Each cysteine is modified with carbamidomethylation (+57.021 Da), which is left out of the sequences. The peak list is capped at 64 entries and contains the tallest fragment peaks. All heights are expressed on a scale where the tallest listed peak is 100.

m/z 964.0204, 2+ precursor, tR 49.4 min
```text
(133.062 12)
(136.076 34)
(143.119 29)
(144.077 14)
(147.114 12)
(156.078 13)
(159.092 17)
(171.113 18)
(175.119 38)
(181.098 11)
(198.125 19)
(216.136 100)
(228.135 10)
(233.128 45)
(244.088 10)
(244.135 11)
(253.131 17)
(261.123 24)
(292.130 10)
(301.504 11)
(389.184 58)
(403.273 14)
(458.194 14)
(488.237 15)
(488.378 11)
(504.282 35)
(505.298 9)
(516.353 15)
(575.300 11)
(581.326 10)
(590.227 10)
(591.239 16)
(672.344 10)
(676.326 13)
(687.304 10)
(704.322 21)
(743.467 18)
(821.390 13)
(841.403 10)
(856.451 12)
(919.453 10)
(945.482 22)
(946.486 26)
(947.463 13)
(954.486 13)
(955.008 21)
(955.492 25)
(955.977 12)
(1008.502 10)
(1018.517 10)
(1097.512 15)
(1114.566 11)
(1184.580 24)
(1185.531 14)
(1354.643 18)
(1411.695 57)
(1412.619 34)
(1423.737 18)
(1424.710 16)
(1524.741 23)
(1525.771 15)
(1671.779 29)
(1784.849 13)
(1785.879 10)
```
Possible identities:
- K[Methyl]LFIGGLSFETTDESLR (strong)
Mods: methylation on K1
Calculated monoisotopic mass: 1926.0098 Da
Bond coverage: 8 of 16
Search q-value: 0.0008
Observed mass: 1926.026 Da
Identified fragments: 175.119 (y(1)) | 228.135 (int(IGG)) | 403.273 (b(3)) | 504.282 (y(4)) | 516.353 (b(4)) | 743.467 (b(7)) | 821.390 (y(7)) | 955.008 (prec-H2O^2) | 955.492 (prec-NH3^2) | 1097.512 (y(9)) | 1354.643 (y(12)) | 1411.695 (y(13)) | 1423.737 (b(13)) | 1524.741 (y(14))

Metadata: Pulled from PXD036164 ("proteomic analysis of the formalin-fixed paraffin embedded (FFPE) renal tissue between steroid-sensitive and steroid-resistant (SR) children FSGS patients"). The sample is from Homo sapiens. Conditions of this sample: material: kidney biopsy, formalin-fixed paraffin-embedded; clinical group: focal segmental glomerulosclerosis (children). Protease: trypsin. Setup: Q Exactive HF, HCD.